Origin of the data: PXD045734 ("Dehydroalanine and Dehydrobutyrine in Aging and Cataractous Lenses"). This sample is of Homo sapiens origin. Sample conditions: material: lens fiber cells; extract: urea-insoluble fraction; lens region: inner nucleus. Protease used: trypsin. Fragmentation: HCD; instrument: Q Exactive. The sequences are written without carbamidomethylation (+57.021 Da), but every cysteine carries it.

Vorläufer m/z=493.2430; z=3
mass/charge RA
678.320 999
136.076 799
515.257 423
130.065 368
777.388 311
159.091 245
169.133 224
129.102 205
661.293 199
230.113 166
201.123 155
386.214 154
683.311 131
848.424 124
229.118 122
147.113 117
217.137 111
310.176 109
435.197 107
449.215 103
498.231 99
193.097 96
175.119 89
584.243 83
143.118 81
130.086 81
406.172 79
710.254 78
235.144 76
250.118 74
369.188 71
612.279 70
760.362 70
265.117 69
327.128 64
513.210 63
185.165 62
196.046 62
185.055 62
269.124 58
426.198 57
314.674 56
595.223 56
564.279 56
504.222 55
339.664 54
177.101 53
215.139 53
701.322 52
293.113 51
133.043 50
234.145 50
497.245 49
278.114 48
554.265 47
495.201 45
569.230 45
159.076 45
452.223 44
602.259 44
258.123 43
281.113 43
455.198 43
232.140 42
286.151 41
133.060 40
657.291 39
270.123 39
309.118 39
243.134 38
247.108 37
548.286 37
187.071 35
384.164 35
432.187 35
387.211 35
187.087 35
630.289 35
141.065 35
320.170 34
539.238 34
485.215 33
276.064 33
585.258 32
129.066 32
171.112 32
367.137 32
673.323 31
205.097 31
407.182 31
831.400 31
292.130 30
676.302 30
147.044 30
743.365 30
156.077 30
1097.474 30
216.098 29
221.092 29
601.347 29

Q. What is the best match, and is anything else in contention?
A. {"VEGGTWAVYERPN": "99%"}

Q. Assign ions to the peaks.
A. 133.060: y1, 136.076: immonium Y, 141.065: GT-H2O internal, 143.118: AV-CO internal, 159.076: GT internal, 159.091: immonium W, 171.112: AV internal, 187.071: EG internal, 201.123: a2, 216.098: GGT internal, 229.118: b2, 230.113: y2, 258.123: WA internal, 265.117: YE-CO internal, 286.151: ER internal, 293.113: YE internal, 339.664: y5 2+, 369.188: y3-NH3, 386.214: y3, 426.198: b5-H2O, 449.215: YER internal, 497.245: y4-H2O, 498.231: y4-NH3, 515.257: y4, 548.286: VYER internal, 612.279: b6-H2O, 630.289: b6, 661.293: y5-NH3, 673.323: b12 2+, 678.320: y5, 683.311: b7-H2O, 701.322: b7, 760.362: y6-NH3, 777.388: y6, 831.400: y7-NH3, 848.424: y7

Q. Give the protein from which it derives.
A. Gamma-crystallin S (CRYGS, P22914), residues 42 to 54.